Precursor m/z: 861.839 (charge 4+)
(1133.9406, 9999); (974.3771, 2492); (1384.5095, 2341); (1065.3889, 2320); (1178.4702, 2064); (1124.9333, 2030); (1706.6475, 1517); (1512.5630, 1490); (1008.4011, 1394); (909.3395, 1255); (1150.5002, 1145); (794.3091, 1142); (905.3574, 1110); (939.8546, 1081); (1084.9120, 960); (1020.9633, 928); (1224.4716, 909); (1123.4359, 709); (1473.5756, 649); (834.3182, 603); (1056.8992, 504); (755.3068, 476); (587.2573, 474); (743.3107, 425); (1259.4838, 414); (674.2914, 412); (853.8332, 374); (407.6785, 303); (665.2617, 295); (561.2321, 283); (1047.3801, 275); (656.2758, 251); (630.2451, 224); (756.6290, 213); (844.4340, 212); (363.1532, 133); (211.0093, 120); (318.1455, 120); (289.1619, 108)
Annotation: 289.16 is y2 | 665.26 is y5 | 794.31 is y6 | 909.34 is y7 | 1008.40 is y8 | 1123.44 is y9 | 1224.47 is y10 | 1384.51 is y11 | 1512.56 is y12 | 1706.65 is y14 | 853.83 is y14(2+) | 939.85 is y16(2+) | 1056.90 is y18(2+) | 1133.94 is y20(2+) | 587.26 is b6 | 674.29 is b7 | 834.32 is b8 | 905.36 is b9 | 1065.39 is b10 | 1178.47 is b11 | 1124.93 is y20-H2O(2+) | 656.28 is b7-H2O | 1047.38 is b10-H2O | 318.15 is int. PGY | 561.23 is int. PGYAGD
Assignment: HGGSTFSC(cam)AC(cam)LPGYAGDGHQC(cam)TDVDEC(cam)SENR
Confidence: confident, 99%
Mods: carbamidomethylation on C8, carbamidomethylation on C10, carbamidomethylation on C21 and carbamidomethylation on C27 | Molecular formula: C136H202N44O54S4 | Calculated monoisotopic mass: 3443.3296 Da | Bonds covered: 18 of 30 | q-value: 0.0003 | Organism: Homo sapiens | Neutral mass: 3443.327 Da | Termini: one end was not made by the enzyme | Residues the ladder does not order: H1-F6, P12-G13, Y14-A15, G16-D17, G18-H19, C27-E29, N30-R31

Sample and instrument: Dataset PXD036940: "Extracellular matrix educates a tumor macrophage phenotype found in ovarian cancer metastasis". The sample was taken from Homo sapiens. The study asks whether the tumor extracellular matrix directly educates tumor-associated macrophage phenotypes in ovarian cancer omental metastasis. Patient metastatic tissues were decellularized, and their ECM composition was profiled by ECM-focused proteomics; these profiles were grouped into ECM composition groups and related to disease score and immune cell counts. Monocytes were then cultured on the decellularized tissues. The sample: clinical group: ovarian cancer metastasis; extract: ECM enrichment, urea solubilization, trypsin digest. Proteolysis: trypsin. Acquired on Q Exactive.